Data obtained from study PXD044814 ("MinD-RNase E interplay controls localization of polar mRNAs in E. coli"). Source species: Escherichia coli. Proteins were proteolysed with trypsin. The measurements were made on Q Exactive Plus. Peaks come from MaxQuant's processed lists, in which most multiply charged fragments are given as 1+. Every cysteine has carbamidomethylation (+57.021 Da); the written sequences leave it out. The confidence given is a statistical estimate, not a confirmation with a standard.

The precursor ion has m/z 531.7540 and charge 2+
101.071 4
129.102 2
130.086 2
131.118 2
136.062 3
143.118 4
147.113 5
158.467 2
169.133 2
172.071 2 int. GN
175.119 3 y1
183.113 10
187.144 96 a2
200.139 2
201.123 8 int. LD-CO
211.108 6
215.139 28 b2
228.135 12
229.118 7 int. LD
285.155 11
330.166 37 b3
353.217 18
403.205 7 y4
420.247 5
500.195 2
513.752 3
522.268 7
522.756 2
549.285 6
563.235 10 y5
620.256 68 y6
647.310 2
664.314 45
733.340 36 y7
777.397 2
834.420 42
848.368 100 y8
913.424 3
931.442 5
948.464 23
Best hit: TLDLGCGNGR
Est. probability: 0.99
Alternative assignments: none in contention
Modified residues: only the fixed ones
Chemical formula: C41H71N15O16S
Theoretical neutral mass: 1061.4924 Da
Precursor error: +1.0 ppm
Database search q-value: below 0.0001
Organism: Escherichia coli
Order not fixed by the main ion series: T1-L2, G7-G9